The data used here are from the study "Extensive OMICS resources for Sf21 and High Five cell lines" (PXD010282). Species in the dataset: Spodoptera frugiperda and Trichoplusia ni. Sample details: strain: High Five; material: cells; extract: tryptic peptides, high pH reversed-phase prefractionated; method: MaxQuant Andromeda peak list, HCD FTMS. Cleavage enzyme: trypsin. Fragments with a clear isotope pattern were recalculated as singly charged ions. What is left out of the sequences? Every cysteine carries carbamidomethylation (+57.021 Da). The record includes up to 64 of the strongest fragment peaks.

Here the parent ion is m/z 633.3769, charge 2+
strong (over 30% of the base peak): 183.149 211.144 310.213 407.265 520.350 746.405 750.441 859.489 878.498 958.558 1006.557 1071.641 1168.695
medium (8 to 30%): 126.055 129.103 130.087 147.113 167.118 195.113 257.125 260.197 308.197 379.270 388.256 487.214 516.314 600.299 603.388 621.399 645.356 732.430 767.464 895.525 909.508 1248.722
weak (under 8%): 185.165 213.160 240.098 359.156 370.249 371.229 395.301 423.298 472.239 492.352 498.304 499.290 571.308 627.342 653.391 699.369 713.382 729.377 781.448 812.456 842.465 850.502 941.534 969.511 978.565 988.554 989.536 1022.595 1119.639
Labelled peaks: 147.113 = y1 +K, 260.197 = y2 +I, 388.256 = y3 +Q, 516.314 = y4 +Q, 645.356 = y5 +E, 746.405 = y6 +T, 859.489 = y7 +I, 958.558 = y8 +V, 1071.641 = y9 +L, 1168.695 = y10 +P, 195.113 = b2 +PP, 308.197 = b3 +L, 407.265 = b4 +V, 520.350 = b5 +I, 621.399 = b6 +T, 750.441 = b7 +E, 878.498 = b8 +Q, 1006.557 = b9 +Q, 1119.639 = b10 +I, 129.103 = y1-H2O, 130.087 = y1-NH3, 371.229 = y3-NH3, 498.304 = y4-H2O, 499.290 = y4-NH3, 627.342 = y5-H2O, 729.377 = y6-NH3, 842.465 = y7-NH3, 941.534 = y8-NH3, 603.388 = b6-H2O, 732.430 = b7-H2O, 988.554 = b9-H2O, 989.536 = b9-NH3, 167.118 = a2, 379.270 = a4, 492.352 = a5, 850.502 = a8, 978.565 = a9, 183.149 = int(PL-CO), 185.165 = int(LV-CO), 211.144 = int(PL), 213.160 = int(LV), 257.125 = int(QQ), 310.213 = int(PLV), 359.156 = int(TEQ), 423.298 = int(PLVI), 472.239 = int(ITEQ), 487.214 = int(TEQQ), 653.391 = int(PLVITE)
Top hit: PPLVITEQQIK (high)
Mods: none
Elemental formula: C58H100N14O17
Explained intensity: 89%
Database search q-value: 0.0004
Protein: Ornithine aminotransferase (LOC113501941, A0A7E5WEH0)
Position in protein: 383-393
Termini: one end was not made by the enzyme
Residues the ladder does not order: none